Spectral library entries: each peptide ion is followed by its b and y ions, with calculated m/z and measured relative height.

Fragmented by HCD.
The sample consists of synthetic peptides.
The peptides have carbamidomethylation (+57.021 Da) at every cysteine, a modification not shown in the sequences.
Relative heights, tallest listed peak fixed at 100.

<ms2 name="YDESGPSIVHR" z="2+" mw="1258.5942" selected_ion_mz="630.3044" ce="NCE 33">
<mz>1096.538 1085.490 981.511 852.469 765.437 708.415 611.362 411.246 408.140 383.222 354.711 312.178 279.098 175.119</mz>
<intensity>26 10 41 100 83 57 13 24 14 13 15 29 57 77</intensity>
<label>"y10" "b10" "y9" "y8" "y7" "y6" "y5" "y3" "b3" "y7++" "y6++" "y2" "b2" "y1"</label>
</ms2>

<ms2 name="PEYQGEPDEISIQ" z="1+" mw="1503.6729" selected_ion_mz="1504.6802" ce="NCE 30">
<mz>1245.527 1158.495 1045.411 916.368 801.399 704.289 575.246 518.225 390.166 227.103 147.076</mz>
<intensity>14 20 45 26 54 100 16 44 36 51 11</intensity>
<label>"b11" "b10" "b9" "b8" "y7" "b6" "b5" "b4" "b3" "b2" "y1"</label>
</ms2>

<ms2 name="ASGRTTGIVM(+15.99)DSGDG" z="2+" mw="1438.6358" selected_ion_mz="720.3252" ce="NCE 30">
<mz>1281.574 1249.584 1192.563 1105.531 990.504 866.356 843.468 744.400 696.250 682.809 631.316 625.296 597.182 596.785 574.294 553.269 495.755 473.247 450.147 422.238 372.704 372.199 335.120 248.088 191.066 159.076</mz>
<intensity>2 4 7 17 39 2 100 91 18 6 12 3 23 9 17 13 8 6 13 9 3 7 11 7 13 3</intensity>
<label>"y13" "b13" "b12" "b11" "b10" "y9" "b9" "b8" "y7" "b14++" "b7" "b13++" "y6" "b12++" "b6" "b11++" "b10++" "b5" "y5" "b9++" "b8++" "b4" "y4" "y3" "y2" "b2"</label>
</ms2>

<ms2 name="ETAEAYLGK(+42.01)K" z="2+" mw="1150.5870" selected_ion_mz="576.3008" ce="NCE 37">
<mz>1022.552 921.504 850.467 721.424 650.387 487.324 374.240 317.218 302.135 231.098 147.113</mz>
<intensity>5 39 37 81 67 83 100 48 13 4 53</intensity>
<label>"y9" "y8" "y7" "y6" "y5" "y4" "y3" "y2" "b3" "b2" "y1"</label>
</ms2>

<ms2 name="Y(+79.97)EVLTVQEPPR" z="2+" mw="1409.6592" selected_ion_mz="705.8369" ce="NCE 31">
<mz>1038.594 939.526 826.442 725.394 686.280 626.326 585.232 498.267 472.148 470.267 413.725 373.080 369.224 363.201 272.172 175.119</mz>
<intensity>21 64 94 42 5 41 4 17 41 1 1 100 63 1 4 7</intensity>
<label>"y9" "y8" "y7" "y6" "b5" "y5" "b4" "y4" "b3" "y8++" "y7++" "b2" "y3" "y6++" "y2" "y1"</label>
</ms2>

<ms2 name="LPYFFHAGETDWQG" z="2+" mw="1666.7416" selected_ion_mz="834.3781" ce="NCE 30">
<mz>1554.665 1464.658 1457.612 1294.549 1278.579 1163.552 1147.480 1062.504 1000.412 933.462 876.440 805.403 796.862 777.836 732.833 668.344 639.793 582.280 574.244 531.756 521.276 390.177 374.207 211.144 204.098</mz>
<intensity>4 39 9 9 100 9 9 20 7 9 24 25 16 8 18 6 74 2 6 4 11 16 15 32 51</intensity>
<label>"y13" "b12" "y12" "y11" "b11" "b10" "y10" "b9" "y9" "b8" "b7" "b6" "b13++" "y13++" "b12++" "b5" "b11++" "b10++" "y10++" "b9++" "b4" "y3" "b3" "b2" "y2"</label>
</ms2>

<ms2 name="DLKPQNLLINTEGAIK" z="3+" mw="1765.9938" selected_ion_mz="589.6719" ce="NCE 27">
<mz>1035.620 958.557 922.536 845.473 809.452 769.949 732.389 705.901 696.367 625.859 618.346 582.325 536.324 518.313 517.298 479.782 461.771 423.240 405.229 388.255 366.698 357.213 348.687 331.234 260.197 229.118 147.113</mz>
<intensity>3 30 34 99 61 12 100 4 74 2 26 10 2 4 12 2 13 12 48 12 3 2 34 2 4 12 6</intensity>
<label>"b9" "y9" "b8" "y8" "b7" "y14++" "y7" "y13++" "b6" "b11++" "y6" "b5" "y10++" "b9++" "y5" "y9++" "b8++" "y8++" "b7++" "y4" "y7++" "b3" "b6++" "y3" "y2" "b2" "y1"</label>
</ms2>

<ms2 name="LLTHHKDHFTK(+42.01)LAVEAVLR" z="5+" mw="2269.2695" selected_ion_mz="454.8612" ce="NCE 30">
<mz>842.470 792.936 757.417 700.875 686.420 615.823 602.341 587.351 565.299 528.960 505.281 467.586 465.282 458.309 387.271 288.203 227.175 194.139 175.119</mz>
<intensity>8 63 62 88 11 10 9 61 7 8 9 59 3 100 57 79 13 3 38</intensity>
<label>"b14++" "b13++" "b12++" "b11++" "y6" "b10++" "b5" "y5" "b9++" "b13+++" "b12+++" "b11+++" "b4" "y4" "y3" "y2" "b2" "y3++" "y1"</label>
</ms2>

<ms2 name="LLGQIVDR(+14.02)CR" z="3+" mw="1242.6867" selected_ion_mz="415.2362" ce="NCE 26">
<mz>565.809 509.267 505.266 480.756 416.727 253.137 227.175</mz>
<intensity>40 100 2 2 2 5 4</intensity>
<label>"y9++" "y8++" "y3" "y7++" "y6++" "y3++" "b2"</label>
</ms2>

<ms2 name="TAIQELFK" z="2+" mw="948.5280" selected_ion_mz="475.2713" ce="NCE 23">
<mz>848.488 803.430 777.451 664.366 656.361 543.277 536.308 424.747 414.235 407.265 389.229 294.181 286.176 173.092 147.113</mz>
<intensity>16 2 100 43 2 2 10 3 1 4 30 8 10 52 11</intensity>
<label>"y7" "b7" "y6" "y5" "b6" "b5" "y4" "y7++" "b4" "y3" "y6++" "y2" "b3" "b2" "y1"</label>
</ms2>